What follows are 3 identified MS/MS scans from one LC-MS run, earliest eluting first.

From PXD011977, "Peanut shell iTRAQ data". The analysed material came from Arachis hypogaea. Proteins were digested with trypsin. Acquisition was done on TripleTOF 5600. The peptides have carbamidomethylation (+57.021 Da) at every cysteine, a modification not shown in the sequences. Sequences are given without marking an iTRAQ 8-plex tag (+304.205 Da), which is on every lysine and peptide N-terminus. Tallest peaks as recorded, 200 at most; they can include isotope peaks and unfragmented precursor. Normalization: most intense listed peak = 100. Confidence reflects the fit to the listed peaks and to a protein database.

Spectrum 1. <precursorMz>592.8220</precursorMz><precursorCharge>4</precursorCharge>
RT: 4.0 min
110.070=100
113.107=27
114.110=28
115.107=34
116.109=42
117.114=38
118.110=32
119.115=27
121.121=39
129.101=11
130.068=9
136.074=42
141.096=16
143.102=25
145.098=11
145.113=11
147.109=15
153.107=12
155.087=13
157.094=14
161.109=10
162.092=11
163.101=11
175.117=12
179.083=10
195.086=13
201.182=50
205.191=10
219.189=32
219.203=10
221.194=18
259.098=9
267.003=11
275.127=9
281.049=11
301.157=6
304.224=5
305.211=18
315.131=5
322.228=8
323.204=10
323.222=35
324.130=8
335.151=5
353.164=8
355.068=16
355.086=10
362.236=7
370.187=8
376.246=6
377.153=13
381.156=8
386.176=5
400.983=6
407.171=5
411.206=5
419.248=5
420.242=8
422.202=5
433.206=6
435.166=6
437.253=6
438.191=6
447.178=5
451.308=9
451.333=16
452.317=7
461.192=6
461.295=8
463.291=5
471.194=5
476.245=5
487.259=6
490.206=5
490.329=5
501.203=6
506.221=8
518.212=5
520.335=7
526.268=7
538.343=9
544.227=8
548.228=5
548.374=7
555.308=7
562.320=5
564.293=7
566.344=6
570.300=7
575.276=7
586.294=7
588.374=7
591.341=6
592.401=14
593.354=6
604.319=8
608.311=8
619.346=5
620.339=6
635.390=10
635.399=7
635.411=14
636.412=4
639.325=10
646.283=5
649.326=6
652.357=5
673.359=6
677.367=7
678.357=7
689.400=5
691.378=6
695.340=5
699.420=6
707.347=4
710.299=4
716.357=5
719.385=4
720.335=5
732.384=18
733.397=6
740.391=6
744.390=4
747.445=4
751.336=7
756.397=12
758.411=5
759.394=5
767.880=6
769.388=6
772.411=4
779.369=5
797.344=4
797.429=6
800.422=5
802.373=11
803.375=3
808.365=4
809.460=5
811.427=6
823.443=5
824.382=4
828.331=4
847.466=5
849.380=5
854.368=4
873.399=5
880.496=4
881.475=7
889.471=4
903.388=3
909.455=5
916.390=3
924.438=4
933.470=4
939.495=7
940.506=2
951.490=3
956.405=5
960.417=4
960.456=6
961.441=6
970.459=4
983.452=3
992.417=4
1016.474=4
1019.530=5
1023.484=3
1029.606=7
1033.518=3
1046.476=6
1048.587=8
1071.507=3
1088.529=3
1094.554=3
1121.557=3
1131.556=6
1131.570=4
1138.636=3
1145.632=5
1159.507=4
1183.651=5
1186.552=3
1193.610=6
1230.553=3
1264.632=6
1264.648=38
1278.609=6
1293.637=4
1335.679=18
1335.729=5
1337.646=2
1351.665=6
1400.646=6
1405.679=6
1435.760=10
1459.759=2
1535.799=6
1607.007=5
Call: ASSRPSSATDAQAAQPSK (prob. 0.90)
Bond coverage: 8 of 17; Precursor neutral mass: 2367.259 Da
Identified fragments:
reporter ion: 116.11
reporter ion: 121.12
b10+: 1264.65
reporter ion: 117.11
reporter ion: 115.11
reporter ion: 118.11
reporter ion: 114.11
reporter ion: 113.11
reporter ion: 119.12
tag ion: 305.21
b11+: 1335.68
b12++: 732.38
y2+: 538.34
b8+: 1048.59
y3+: 635.40
y2-H2O+: 520.34
b13++: 767.88
b1+: 376.25
b4-NH3+: 689.40

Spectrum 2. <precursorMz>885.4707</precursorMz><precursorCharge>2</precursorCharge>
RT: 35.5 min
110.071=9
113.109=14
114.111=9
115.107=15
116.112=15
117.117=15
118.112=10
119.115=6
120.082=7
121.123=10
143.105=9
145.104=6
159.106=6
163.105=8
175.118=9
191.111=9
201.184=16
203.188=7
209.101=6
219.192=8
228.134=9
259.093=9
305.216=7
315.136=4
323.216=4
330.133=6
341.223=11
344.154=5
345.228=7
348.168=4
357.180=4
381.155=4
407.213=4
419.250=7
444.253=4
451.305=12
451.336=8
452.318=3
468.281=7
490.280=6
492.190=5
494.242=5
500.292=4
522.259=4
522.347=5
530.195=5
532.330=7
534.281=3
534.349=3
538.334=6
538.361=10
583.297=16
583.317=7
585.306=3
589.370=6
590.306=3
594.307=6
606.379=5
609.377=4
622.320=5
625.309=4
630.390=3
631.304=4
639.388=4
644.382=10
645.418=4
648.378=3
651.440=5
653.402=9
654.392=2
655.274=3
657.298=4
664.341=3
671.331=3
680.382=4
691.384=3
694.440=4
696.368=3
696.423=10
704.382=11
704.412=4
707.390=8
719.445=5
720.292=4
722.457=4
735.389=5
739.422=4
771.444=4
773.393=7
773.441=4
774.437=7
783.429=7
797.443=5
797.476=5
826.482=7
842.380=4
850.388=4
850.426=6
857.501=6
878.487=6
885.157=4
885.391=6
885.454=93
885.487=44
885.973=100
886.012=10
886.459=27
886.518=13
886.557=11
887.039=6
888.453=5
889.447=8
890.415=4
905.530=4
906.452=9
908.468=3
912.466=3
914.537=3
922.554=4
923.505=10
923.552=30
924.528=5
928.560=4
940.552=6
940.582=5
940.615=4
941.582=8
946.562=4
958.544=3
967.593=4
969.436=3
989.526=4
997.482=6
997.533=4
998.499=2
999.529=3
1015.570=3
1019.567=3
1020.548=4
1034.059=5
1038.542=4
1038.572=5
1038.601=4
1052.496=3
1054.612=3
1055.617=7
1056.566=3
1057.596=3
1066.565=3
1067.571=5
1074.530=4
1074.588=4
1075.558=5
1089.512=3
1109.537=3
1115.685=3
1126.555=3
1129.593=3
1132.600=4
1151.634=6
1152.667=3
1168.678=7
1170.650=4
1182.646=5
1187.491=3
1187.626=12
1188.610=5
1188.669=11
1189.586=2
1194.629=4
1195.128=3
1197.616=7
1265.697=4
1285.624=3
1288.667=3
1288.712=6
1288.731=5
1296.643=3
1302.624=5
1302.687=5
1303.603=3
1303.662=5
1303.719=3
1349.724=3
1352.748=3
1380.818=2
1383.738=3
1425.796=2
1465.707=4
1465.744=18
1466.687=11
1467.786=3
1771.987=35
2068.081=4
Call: YDLSVDEAVELGR (prob. 0.90)
Bond coverage: 9 of 12; Precursor neutral mass: 1768.927 Da
Identified fragments:
b2+: 583.30
reporter ion: 116.11
reporter ion: 115.11
reporter ion: 117.12
reporter ion: 113.11
y11+: 1187.63
reporter ion: 118.11
reporter ion: 121.12
y6+: 644.38
reporter ion: 114.11
y1+: 175.12
b4+: 783.43
b1+: 468.28
y3+: 345.23
tag ion: 305.22
b8+: 1197.62
reporter ion: 119.12
y11++: 594.31
y12+: 1302.69
y8+: 888.45
b6+: 997.53
b7+: 1126.56
y12-NH3+: 1285.62
y11-H2O++: 585.31

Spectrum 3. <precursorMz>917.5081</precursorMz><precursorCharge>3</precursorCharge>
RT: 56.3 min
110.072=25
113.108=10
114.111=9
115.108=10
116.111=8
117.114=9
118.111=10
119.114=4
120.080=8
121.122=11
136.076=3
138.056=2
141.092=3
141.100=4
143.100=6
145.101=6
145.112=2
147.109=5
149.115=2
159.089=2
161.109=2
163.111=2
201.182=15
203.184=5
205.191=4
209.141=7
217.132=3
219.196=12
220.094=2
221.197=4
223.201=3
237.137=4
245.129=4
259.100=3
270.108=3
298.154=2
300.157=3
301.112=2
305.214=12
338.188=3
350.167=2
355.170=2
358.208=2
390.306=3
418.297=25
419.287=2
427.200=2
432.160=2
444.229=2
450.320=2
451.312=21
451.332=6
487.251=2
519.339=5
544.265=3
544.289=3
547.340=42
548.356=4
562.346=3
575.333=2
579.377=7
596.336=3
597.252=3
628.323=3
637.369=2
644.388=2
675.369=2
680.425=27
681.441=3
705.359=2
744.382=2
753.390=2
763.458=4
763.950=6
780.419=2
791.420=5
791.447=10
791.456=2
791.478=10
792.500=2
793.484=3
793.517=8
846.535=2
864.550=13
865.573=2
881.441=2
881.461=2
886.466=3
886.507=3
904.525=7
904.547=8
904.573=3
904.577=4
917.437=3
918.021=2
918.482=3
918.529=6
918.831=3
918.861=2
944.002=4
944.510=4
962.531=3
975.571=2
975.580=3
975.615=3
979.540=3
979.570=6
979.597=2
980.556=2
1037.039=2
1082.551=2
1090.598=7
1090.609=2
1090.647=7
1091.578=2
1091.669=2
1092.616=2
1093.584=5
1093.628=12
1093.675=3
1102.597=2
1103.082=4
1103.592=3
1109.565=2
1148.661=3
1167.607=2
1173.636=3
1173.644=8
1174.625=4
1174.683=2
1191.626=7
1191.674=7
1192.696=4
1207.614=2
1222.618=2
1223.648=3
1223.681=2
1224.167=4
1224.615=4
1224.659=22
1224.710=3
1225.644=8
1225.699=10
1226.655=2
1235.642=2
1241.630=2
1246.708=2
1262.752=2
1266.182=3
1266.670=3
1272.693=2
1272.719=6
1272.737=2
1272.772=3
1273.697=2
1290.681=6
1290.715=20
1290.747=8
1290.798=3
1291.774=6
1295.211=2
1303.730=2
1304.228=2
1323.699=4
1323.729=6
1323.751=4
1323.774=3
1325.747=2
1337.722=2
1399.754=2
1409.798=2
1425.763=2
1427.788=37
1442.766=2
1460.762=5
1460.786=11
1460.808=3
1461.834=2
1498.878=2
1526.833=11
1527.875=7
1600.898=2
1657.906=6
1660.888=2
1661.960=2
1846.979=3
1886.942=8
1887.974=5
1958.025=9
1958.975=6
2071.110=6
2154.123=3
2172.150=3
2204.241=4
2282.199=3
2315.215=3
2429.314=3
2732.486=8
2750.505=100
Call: LEPFIADTVHVMNDAITQK (prob. 0.99)
Bond coverage: 18 of 18; Precursor neutral mass: 2749.502 Da
Identified fragments:
parent+: 2750.51
b2+: 547.34
b10+: 1427.79
y3+: 680.43
imm(H): 110.07
b1+: 418.30
y8+: 1224.66
y1+: 451.31
b9+: 1290.72
y5+: 864.55
tag ion: 305.21
y7+: 1093.63
y10+: 1460.79
b11+: 1526.83
reporter ion: 121.12
reporter ion: 115.11
reporter ion: 118.11
b4+: 791.45
reporter ion: 113.11
reporter ion: 114.11
b15+: 1958.03
reporter ion: 117.11
b8-H2O+: 1173.64
y4+: 793.52
reporter ion: 116.11
b5+: 904.55
b14+: 1886.94
b7+: 1090.60
y2+: 579.38
b8+: 1191.67
int. VH-CO: 209.14
y9+: 1323.73
b9-H2O+: 1272.72
b16+: 2071.11
b12+: 1657.91
y6+: 979.57
y17-H2O++: 1093.58
a2+: 519.34
int. VH: 237.14
b14++: 944.00
b14++ isotope: 944.51
reporter ion: 119.11
int. PF: 245.13
a1+: 390.31
y18-H2O+: 2315.22
b17+: 2172.15
b13++: 886.47
int. PF-CO: 217.13
b17-H2O+: 2154.12
b18-H2O+: 2282.20
y2-NH3+: 562.35
b6+: 975.58
y6-NH3+: 962.53
y14+: 1846.98
int. IAD: 300.16
b10-H2O+: 1409.80
b3+: 644.39
y5-H2O+: 846.54
y17++: 1102.60
y10-H2O+: 1442.77
y12+: 1660.89
y11++: 780.42
y8-NH3+: 1207.61